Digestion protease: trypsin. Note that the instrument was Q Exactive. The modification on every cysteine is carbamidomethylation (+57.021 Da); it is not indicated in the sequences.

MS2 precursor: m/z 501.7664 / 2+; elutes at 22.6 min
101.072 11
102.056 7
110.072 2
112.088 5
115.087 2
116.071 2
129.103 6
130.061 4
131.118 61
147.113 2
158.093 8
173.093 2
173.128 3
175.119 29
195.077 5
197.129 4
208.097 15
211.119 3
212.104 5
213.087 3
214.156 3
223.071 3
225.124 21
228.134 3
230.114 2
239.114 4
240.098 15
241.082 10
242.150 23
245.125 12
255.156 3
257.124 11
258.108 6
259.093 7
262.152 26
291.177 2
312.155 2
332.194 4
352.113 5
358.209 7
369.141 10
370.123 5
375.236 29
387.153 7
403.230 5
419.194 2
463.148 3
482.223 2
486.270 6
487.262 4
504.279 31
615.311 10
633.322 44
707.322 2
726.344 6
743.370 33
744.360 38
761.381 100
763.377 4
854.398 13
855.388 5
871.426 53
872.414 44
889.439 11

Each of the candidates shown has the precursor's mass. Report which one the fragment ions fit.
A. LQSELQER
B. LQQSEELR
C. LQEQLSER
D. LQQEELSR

D, namely LQQEELSR. The counts of b and y ions that match are 4 for A, 5 for B, 5 for C and 8 for D.

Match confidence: almost certain
Ions assigned: 101.072 imm(Q) | 102.056 imm(E) | 112.088 imm(R-NH3) | 158.093 y1-NH3 | 175.119 y1 | 214.156 a2 | 225.124 b2-NH3 | 230.114 int QE-CO | 240.098 int QE-H2O | 241.082 int EE-H2O | 242.150 b2 | 245.125 y2-NH3 | 257.124 int QQ | 258.108 int QE | 259.093 int EE | 262.152 y2 | 358.209 y3-NH3 | 369.141 int QEE-H2O | 375.236 y3 | 387.153 int QEE | 482.223 b4-NH3 | 486.270 y4-H2O | 504.279 y4 | 615.311 y5-H2O | 633.322 y5 | 743.370 y6-H2O | 744.360 y6-NH3 | 761.381 y6 | 871.426 y7-H2O | 872.414 y7-NH3 | 889.439 y7